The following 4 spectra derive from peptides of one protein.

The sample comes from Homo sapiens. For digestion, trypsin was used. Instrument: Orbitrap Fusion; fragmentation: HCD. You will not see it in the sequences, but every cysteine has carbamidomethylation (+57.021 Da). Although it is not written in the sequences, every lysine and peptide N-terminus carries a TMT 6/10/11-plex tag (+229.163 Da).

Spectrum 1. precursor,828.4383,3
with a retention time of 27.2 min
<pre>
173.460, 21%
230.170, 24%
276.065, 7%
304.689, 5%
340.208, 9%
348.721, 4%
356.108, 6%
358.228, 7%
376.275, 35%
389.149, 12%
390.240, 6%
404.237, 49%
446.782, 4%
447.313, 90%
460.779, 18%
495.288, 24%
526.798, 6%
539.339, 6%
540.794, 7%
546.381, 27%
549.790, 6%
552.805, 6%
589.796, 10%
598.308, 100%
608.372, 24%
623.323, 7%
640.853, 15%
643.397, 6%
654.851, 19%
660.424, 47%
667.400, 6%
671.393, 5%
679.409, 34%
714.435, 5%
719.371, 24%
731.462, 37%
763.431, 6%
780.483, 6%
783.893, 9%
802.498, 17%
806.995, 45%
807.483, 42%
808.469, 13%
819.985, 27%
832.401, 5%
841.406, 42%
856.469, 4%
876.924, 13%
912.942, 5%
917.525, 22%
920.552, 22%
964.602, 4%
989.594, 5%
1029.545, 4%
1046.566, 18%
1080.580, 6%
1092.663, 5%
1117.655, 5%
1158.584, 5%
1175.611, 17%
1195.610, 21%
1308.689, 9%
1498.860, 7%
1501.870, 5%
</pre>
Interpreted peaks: 598.308: b8²⁺; 447.313: y2; 404.237: b5²⁺; 660.424: y4; 841.406: b12²⁺; 731.462: y5; 376.275: y1; 679.409: b4; 546.381: y3; 608.372: b3; 495.288: b2; 230.170: whole tag; 719.371: b10²⁺; 920.552: b6; 917.525: y7; 1195.610: b8; 654.851: b9²⁺; 460.779: b6²⁺; 1046.566: y8; 1175.611: y9; 802.498: y6; 876.924: b13²⁺; 389.149: int LCD; 589.796: b8-NH3²⁺; 783.893: b11²⁺; 340.208: b4²⁺; 1308.689: b9; 540.794: b7²⁺; 358.228: b1; 276.065: int CD; 1080.580: b7; 643.397: y4-NH3; 304.689: b3²⁺; 1158.584: y9-NH3; 832.401: b12-H2O²⁺; 714.435: y5-NH3; 1029.545: y8-NH3
Suggested sequence: QHLAQLCDIEEDAANVAK
Confidence: secure

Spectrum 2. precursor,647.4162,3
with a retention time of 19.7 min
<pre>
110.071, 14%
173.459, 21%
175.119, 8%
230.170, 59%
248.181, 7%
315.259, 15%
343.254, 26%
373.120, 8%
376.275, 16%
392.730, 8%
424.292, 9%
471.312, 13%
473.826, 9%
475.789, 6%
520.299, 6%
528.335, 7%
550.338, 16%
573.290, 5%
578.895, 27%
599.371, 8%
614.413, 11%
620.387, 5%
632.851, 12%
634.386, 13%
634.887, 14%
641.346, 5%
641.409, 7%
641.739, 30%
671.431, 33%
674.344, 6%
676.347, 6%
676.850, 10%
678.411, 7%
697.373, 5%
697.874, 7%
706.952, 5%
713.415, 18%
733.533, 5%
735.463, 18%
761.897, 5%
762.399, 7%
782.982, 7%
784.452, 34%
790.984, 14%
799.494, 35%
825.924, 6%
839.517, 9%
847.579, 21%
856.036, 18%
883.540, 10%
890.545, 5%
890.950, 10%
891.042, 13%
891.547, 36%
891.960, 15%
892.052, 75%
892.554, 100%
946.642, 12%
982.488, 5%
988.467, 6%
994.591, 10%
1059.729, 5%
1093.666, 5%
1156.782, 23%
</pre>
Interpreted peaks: 230.170: whole tag; 799.494: y11²⁺; 784.452: b6; 671.431: y8²⁺; 641.739: precursor-NH3³⁺; 578.895: y6²⁺; 343.254: b1; 1156.782: y6; 847.579: y3; 713.415: b5; 735.463: y10²⁺; 376.275: y1; 315.259: a1; 790.984: y11-NH3²⁺; 471.312: b2; 946.642: y4; 614.413: y7²⁺; 994.591: b8; 473.826: y4²⁺; 424.292: y3²⁺; 599.371: b4; 641.409: precursor-H2O³⁺; 782.982: b11²⁺; 528.335: b3; 1059.729: y5; 1093.666: b9; 733.533: y2; 706.952: y9²⁺
Suggested sequence: IQGANAPLVNKK
Confidence: secure

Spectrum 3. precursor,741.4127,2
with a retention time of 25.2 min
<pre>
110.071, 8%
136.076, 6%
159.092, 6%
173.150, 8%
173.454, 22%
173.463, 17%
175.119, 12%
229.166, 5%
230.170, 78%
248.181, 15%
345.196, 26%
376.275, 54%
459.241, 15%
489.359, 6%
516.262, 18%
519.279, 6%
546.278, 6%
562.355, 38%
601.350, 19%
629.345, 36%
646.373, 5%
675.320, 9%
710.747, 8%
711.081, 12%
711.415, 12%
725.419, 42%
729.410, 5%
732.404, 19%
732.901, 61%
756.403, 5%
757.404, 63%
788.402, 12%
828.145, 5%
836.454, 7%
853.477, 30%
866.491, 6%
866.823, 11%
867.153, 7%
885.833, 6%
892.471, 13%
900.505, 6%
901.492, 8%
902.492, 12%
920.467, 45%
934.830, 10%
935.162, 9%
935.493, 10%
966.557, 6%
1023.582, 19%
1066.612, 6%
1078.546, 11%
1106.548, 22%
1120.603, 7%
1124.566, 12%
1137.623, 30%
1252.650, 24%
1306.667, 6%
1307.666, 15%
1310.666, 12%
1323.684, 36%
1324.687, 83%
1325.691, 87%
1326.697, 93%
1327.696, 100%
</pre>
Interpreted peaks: 230.170: whole tag; 757.404: b5; 732.901: precursor-NH3²⁺; 376.275: y1; 920.467: b6; 725.419: y3; 562.355: y2; 629.345: b4; 853.477: y4; 1137.623: y7; 345.196: b1; 1106.548: b7; 1023.582: y6; 732.404: precursor-H2O²⁺; 601.350: a4; 516.262: b3; 459.241: b2; 892.471: a6; 1078.546: a7; 836.454: y4-NH3; 1120.603: y7-NH3; 136.076: imm. Y; 966.557: y5; 159.092: imm. W; 729.410: a5
Suggested sequence: DNGLQYWK
Confidence: secure

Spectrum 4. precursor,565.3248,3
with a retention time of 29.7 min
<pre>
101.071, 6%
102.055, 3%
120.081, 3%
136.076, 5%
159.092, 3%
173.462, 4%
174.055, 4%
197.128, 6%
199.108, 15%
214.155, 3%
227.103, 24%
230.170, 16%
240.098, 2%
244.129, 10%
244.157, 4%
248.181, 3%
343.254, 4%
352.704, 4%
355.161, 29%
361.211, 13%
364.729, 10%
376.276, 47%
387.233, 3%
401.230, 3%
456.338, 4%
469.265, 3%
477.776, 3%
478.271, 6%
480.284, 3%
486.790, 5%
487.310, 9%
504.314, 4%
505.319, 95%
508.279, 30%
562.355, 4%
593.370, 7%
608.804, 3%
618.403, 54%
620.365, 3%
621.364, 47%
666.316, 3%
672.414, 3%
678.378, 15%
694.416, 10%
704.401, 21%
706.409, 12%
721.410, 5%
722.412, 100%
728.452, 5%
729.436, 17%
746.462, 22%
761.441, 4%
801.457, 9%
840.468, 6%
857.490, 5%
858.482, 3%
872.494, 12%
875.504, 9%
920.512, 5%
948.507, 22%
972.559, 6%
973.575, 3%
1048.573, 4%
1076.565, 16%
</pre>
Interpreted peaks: 722.412: b4; 505.319: y2; 618.403: y3; 376.276: y1; 621.364: b3; 508.279: b2; 355.161: int PEQ; 227.103: int PE; 746.462: y4; 948.507: b6; 704.401: b4-H2O; 729.436: y4-NH3; 1076.565: b7; 230.170: whole tag; 199.108: int TP; 361.211: b1; 694.416: a4; 364.729: y4-H2O²⁺; 801.457: b5-H2O; 487.310: y2-H2O; 875.504: y5; 593.370: a3; 972.559: y6; 478.271: y6-NH3²⁺; 101.071: imm. Q; 920.512: a6; 728.452: y4-H2O; 857.490: y5-H2O; 244.157: y2-H2O²⁺; 1048.573: a7; 477.776: y6-H2O²⁺; 480.284: a2; 102.055: imm. E; 858.482: y5-NH3; 120.081: imm. F
Suggested sequence: MFLTPEQIEK
Confidence: secure

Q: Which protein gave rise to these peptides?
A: Thioredoxin domain-containing protein 3 (NME8, Q8N427).

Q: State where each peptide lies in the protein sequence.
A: IQGANAPLVNKK (98-109), QHLAQLCDIEEDAANVAK (281-298), DNGLQYWK (391-398), MFLTPEQIEK (486-495).

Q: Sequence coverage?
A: The peptides include 48 of the 588 residues of the protein (8%).